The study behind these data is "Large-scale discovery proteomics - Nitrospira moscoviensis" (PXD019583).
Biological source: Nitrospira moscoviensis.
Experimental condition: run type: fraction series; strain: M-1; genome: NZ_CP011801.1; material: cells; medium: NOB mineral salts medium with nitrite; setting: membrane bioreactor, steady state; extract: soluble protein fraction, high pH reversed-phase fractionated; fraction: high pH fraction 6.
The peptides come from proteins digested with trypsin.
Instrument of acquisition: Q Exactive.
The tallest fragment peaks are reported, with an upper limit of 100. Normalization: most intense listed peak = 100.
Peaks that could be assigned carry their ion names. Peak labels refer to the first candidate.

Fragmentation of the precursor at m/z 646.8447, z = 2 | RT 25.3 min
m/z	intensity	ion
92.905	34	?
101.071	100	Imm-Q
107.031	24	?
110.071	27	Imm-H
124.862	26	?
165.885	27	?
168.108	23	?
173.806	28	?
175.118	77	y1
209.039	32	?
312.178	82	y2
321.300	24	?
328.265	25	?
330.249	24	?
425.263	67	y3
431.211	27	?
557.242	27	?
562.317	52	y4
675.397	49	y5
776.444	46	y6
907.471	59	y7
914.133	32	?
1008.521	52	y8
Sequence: VGQTMTLHIHR (99%)
Mods: none; Chemical formula: C55H93N19O15S; Explained intensity: 63%; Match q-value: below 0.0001; Protein's organism: Nitrospira moscoviensis; Order not fixed by the main ion series: V1-Q3